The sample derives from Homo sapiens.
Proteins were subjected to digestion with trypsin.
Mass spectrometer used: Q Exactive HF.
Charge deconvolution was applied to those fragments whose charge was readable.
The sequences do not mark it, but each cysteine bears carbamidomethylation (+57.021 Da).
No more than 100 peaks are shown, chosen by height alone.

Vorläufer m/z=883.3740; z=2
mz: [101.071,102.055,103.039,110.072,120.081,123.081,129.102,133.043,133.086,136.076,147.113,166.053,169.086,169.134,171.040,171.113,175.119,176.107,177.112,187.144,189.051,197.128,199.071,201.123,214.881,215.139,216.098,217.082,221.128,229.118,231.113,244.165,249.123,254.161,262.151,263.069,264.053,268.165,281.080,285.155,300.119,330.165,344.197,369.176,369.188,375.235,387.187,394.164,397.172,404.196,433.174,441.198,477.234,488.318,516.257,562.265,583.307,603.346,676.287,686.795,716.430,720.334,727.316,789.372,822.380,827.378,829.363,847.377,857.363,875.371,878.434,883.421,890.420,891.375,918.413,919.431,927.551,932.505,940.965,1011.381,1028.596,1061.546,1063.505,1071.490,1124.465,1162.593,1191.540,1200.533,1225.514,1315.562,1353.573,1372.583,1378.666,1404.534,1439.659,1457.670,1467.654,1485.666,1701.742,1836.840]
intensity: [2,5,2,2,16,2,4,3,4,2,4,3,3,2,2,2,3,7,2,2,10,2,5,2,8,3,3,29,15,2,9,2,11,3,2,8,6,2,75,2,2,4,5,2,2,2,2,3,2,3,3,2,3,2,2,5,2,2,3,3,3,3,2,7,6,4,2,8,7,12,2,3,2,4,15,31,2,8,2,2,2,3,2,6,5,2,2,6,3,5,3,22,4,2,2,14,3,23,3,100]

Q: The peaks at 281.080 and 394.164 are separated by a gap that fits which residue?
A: Spacing 113.084 -> leucine or isoleucine (L/I), residue mass 113.084.

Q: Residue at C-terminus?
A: Aspartate, symbol D.

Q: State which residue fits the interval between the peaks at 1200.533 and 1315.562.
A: The distance between the peaks is 115.029, which fits the residue mass of aspartate (D), 115.027.

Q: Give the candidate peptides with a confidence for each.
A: FTLDCTHPVEDGIM[Oxidation]D - 99%

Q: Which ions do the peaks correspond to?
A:
m/z 102.055: immonium E
m/z 110.072: immonium H
m/z 120.081: immonium F
m/z 133.043: immonium C(cam)
m/z 217.082: y2-CH4SO
m/z 221.128: a2
m/z 231.113: b2-H2O
m/z 249.123: b2
m/z 263.069: y2-H2O
m/z 281.080: y2
m/z 330.165: y3-CH4SO
m/z 344.197: b3-H2O
m/z 387.187: y4-CH4SO
m/z 394.164: y3
m/z 433.174: y4-H2O
m/z 441.198: internal PVED
m/z 477.234: b4
m/z 686.795: b12^2
m/z 827.378: y8-CH4SO
m/z 847.377: a7
m/z 857.363: b7-H2O
m/z 875.371: b7
m/z 891.375: y8
m/z 1071.490: b9
m/z 1200.533: b10
m/z 1225.514: y11-CH4SO
m/z 1315.562: b11
m/z 1372.583: b12
m/z 1404.534: y12
m/z 1457.670: a13
m/z 1467.654: b13-H2O
m/z 1485.666: b13

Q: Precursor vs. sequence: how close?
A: The theoretical m/z is 883.3740, which gives an error of 0.0 ppm.

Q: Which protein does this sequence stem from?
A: Large ribosomal subunit protein eL22 (RPL22, P35268), residues 21 to 35.

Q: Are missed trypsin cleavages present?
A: None.